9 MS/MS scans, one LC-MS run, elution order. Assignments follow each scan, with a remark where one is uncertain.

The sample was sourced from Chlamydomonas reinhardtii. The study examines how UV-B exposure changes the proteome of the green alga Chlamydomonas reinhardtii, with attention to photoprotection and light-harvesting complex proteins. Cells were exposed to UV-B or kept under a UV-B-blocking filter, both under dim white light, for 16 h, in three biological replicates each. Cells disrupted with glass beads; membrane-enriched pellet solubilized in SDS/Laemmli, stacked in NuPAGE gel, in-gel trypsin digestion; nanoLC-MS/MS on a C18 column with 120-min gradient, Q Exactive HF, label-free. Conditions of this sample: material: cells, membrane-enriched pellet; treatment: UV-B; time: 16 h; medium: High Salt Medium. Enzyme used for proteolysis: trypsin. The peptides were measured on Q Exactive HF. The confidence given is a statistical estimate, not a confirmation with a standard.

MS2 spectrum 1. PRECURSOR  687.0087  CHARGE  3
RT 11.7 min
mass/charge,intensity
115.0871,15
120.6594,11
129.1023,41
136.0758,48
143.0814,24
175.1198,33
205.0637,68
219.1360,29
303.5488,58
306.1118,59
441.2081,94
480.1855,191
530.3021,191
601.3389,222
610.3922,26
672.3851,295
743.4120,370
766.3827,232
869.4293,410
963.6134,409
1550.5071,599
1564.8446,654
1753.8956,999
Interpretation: M(+15.99)GTASQRPGTGQQAAAAAAAAR
Estimated confidence: 0.90
Annotated peaks: 115.09 [internal-AA-CO]; 143.08 [internal-AA]; 175.12 [y1]; 205.06 [b2]; 306.11 [b3]; 441.21 [internal-PGTGQ]; 530.30 [y6]; 601.34 [y7]; 672.39 [y8]; 743.41 [y9]; 1753.90 [y19]

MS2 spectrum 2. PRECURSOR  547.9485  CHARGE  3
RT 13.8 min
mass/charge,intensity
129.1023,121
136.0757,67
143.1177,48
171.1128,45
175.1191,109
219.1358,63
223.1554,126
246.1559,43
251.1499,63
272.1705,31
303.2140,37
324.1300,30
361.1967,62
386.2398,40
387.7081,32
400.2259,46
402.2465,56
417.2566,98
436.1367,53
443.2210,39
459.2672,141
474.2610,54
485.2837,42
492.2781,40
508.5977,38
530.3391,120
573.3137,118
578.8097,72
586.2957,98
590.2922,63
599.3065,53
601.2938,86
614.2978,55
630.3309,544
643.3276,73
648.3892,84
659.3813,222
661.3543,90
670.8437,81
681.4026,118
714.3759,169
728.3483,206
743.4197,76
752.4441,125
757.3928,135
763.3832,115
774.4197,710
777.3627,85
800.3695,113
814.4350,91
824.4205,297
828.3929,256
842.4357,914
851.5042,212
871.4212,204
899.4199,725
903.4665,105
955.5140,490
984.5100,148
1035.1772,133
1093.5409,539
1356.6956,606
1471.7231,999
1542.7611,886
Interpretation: VADAERDAALGNGGLGR
Estimated confidence: 0.99
Annotated peaks: 143.12 [a2]; 171.11 [b2]; 175.12 [y1]; 402.25 [y4]; 459.27 [y5]; 573.31 [y6]; 578.81 [y12++]; 630.33 [y7]; 643.33 [y13++]; 743.42 [y8]; 828.39 [b8]; 871.42 [a9]; 899.42 [b9]; 1356.70 [y14]; 1471.72 [y15]; 1542.76 [y16]

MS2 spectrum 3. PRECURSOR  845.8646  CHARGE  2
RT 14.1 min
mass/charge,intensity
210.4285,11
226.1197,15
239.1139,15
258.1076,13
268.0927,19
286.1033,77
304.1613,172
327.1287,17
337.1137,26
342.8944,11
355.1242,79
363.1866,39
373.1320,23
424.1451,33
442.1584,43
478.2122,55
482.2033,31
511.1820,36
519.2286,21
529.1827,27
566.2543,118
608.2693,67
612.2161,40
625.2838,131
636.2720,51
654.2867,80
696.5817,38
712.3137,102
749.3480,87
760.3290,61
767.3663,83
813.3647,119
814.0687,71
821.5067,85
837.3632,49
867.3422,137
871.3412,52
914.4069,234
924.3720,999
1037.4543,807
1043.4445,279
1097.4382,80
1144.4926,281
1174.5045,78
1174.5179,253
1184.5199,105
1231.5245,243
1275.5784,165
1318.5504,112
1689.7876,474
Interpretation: ATAGDTHLGGEDFDER
Estimated confidence: 0.90
Annotated peaks: 226.12 [b3-H2O]; 239.11 [internal-TH]; 304.16 [y2]; 519.23 [y9++]; 566.25 [y4]; 636.27 [b7-H2O]; 654.29 [b7]; 749.35 [b8-H2O]; 767.37 [b8]; 837.36 [precursor-NH3++]; 867.34 [y7]; 924.37 [y8]; 1037.45 [y9]; 1174.52 [y10]; 1275.58 [y11]

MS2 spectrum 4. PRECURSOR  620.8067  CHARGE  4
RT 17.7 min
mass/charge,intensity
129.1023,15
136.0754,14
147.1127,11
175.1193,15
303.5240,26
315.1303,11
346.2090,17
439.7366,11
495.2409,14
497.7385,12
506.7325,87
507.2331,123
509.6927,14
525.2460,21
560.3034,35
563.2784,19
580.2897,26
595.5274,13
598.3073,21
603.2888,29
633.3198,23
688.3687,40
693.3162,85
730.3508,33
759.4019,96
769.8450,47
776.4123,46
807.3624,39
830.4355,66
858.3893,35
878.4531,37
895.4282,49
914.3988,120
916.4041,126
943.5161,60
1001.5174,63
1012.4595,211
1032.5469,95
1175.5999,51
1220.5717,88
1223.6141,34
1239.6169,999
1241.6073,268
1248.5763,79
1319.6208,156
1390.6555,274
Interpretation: VKADRDESSPYAAM(+15.99)LAAQDVAQK
Estimated confidence: 0.90
Annotated peaks: 129.10 [y1-H2O]; 136.08 [imm. Y]; 147.11 [y1]; 315.13 [internal-AQD]; 346.21 [y3]; 560.30 [y5]; 688.37 [y6]; 759.40 [y7]; 830.44 [y8]; 943.52 [y9]; 1248.58 [b11]; 1319.62 [b12]; 1390.66 [b13]

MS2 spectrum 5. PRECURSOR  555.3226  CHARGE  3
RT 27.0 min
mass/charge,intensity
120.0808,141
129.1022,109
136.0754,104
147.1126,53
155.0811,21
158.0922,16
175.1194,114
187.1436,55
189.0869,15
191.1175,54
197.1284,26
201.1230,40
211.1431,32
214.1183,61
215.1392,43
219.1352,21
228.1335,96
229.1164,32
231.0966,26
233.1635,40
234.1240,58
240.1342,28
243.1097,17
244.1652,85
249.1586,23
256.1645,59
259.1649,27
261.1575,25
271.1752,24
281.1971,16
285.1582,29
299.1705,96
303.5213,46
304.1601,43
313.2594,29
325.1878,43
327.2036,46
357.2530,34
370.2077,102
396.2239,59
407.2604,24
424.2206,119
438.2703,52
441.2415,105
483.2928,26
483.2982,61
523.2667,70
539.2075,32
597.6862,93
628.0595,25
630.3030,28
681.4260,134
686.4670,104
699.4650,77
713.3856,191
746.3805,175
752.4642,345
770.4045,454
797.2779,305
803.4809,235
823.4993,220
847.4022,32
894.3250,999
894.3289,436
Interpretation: KPSLLAAAAAGGGGGGALPK
Estimated confidence: 0.90
Annotated peaks: 129.10 [y1-H2O]; 147.11 [y1]; 214.12 [internal-AAA]; 243.11 [internal-AGGG]; 244.17 [y2]; 256.16 [internal-LAA]; 299.17 [internal-GGAL]; 327.20 [internal-LAAA]; 357.25 [y3]; 681.43 [b7]; 713.39 [y9]; 752.46 [b8]; 770.40 [y10]; 823.50 [b9]

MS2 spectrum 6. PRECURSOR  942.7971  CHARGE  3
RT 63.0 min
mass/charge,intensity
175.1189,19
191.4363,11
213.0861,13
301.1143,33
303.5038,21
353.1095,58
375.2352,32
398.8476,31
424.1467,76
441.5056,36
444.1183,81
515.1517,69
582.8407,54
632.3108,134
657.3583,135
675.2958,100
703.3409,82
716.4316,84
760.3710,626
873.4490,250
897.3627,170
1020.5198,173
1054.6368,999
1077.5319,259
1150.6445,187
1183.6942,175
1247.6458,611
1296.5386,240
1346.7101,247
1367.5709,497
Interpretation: LSHDQDAETANNAIVGLGFLGAGTNNAR
Estimated confidence: 0.90
Annotated peaks: 175.12 [y1]; 632.31 [y6]; 675.30 [b13-H2O++]; 703.34 [y7]; 760.37 [y8]; 873.45 [y9]; 1020.52 [y10]; 1077.53 [y11]; 1247.65 [y13]; 1296.54 [b12]; 1346.71 [y14]; 1367.57 [b13]

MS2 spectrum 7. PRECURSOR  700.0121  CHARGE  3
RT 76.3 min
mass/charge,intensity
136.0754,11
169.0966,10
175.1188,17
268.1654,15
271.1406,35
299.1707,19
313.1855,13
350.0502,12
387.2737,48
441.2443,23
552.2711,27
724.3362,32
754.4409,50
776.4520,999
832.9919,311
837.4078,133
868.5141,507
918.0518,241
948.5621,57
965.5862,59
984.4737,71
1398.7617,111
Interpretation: IAGQAPDANYLFLGDYVDR
Estimated confidence: 0.90
Annotated peaks: 136.08 [imm. Y]; 175.12 [y1]; 441.24 [b5]; 552.27 [y4]; 837.41 [y7]; 984.47 [y8]

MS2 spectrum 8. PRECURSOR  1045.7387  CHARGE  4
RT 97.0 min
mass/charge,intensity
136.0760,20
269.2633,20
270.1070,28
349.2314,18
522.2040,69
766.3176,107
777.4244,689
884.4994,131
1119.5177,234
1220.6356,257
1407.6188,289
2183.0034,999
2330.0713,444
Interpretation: WLGPYSENATPAYLTGEFPGDYGWDTAGLSADPETFKR
Estimated confidence: 0.60
Annotated peaks: 136.08 [imm. Y]; 270.11 [internal-PGD]; 777.42 [y6]; 1119.52 [b10]; 1220.64 [y11]; 2183.00 [y20]; 2330.07 [y21]

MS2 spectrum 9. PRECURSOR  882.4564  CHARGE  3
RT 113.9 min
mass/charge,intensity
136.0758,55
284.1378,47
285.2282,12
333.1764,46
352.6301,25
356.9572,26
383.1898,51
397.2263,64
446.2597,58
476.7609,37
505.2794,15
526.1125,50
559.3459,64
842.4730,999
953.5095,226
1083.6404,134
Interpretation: GIYPAVDPLESTSTMLQPWILGEK
Estimated confidence: 0.60
Annotated peaks: 136.08 [imm. Y]; 284.14 [internal-PW]; 333.18 [y3]; 383.19 [internal-PAVD]; 446.26 [y4]; 476.76 [y8-H2O++]; 559.35 [y5]; 842.47 [y7]; 953.51 [y8-NH3]